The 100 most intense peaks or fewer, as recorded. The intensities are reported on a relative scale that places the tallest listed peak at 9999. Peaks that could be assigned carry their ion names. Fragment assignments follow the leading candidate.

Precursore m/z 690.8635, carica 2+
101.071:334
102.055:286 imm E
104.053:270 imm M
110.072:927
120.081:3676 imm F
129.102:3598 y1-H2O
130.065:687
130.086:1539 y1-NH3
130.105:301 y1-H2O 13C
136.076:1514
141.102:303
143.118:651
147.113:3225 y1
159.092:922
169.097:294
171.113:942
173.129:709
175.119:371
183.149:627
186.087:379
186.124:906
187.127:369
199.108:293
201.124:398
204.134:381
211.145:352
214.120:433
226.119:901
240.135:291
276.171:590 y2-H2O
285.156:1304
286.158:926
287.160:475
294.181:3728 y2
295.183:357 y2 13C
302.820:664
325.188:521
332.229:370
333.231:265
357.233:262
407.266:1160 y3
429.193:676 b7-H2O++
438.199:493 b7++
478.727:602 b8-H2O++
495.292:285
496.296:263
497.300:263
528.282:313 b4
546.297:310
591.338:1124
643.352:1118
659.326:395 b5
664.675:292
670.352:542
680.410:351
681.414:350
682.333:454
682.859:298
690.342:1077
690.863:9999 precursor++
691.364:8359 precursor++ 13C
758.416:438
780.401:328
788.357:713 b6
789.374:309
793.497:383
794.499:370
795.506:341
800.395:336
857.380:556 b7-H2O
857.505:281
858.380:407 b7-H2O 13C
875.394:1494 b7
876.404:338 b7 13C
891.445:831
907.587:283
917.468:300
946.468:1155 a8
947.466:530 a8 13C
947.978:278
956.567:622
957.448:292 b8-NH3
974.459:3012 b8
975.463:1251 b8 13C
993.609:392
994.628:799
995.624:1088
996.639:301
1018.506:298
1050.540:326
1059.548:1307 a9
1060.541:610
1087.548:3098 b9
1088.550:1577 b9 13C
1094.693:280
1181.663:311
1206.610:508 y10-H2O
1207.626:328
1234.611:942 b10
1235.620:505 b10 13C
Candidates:
1) REEIMESVLFK (99%)
Calculated mass: 1379.7119 Da
Mass error: +0.4 ppm
Intensity explained: 63%
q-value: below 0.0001
Source protein: Ataxin-2 (Atxn2, O70305)
Order not shown by the fragments: R1-I4

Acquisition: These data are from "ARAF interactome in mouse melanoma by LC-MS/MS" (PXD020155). Source species: Mus musculus. Conditions of this sample: strain: NRAS-mutated mouse melanoma cells; material: cultured melanoma cells; medium: HAM F-12 with 10% fetal bovine serum; extract: anti-ARAF immunoprecipitation, on-bead tryptic digest. Cleaved with trypsin. Instrument = Q Exactive HF-X; fragmentation = HCD.